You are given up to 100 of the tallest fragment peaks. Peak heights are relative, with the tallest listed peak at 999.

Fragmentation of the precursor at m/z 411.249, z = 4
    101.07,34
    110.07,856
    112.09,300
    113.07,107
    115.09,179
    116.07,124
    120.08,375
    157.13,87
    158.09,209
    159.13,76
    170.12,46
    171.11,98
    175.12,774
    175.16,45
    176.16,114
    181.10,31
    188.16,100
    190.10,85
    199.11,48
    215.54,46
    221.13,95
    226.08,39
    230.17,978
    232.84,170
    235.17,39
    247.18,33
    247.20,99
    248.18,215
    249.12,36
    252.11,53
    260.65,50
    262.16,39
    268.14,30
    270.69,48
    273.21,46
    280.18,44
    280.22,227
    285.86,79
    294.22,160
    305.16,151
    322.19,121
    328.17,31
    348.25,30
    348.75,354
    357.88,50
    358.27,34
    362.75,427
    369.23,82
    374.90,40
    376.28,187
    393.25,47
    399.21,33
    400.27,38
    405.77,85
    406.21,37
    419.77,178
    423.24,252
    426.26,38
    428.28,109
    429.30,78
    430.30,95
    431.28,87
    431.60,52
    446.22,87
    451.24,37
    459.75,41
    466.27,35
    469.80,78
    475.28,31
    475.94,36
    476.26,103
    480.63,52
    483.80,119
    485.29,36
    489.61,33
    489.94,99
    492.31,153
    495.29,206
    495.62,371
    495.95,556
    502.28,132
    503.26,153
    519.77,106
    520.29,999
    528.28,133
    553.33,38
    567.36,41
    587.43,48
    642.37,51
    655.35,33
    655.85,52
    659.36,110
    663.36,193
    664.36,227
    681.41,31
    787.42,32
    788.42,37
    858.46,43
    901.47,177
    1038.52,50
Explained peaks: 175.12 is y1; 322.19 is y2; 423.24 is y3; 520.29 is y4; 260.65 is y4^2; 459.75 is y7^2; 528.28 is y8^2; 587.43 is b1; 294.22 is b1^2; 362.75 is b2^2; 419.77 is b3^2; 280.18 is b3^3; 483.80 is b4^2; 374.90 is b5^3; 158.09 is y1-NH3; 305.16 is y2-NH3; 406.21 is y3-NH3; 502.28 is y4-H2O; 503.26 is y4-NH3; 659.36 is y5-NH3; 787.42 is y6-NH3; 901.47 is y7-NH3; 451.24 is y7-NH3^2; 1038.52 is y8-NH3; 519.77 is y8-NH3^2; 553.33 is b5-NH3^2; 171.11 is internal PT-CO; 181.10 is internal PT-H2O; 199.11 is internal PT; 221.13 is internal TF-CO; 249.12 is internal TF; 252.11 is internal HN; 399.21 is internal NQR; 101.07 is Q immonium; 110.07 is H immonium; 112.09 is R-NH3 immonium; 120.08 is F immonium; 230.17 is cleaved tag
Peptide: [TMT6plex]-K[TMT6plex]HNQRPTFR, 99%
Mods: a TMT 6/10/11-plex tag on the N-terminus and a TMT 6/10/11-plex tag on K1 | Elemental formula: C67[13C]8H122N22[15N]2O17 | Matched intensity: 56% | Bond coverage: 8 of 8 | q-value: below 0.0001 | Organism: Mus musculus

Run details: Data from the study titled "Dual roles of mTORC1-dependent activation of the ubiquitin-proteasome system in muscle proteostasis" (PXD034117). The sample originates from Mus musculus. Recorded for this sample: material: skeletal muscle. Protease used: trypsin. Instrument = Q Exactive HF.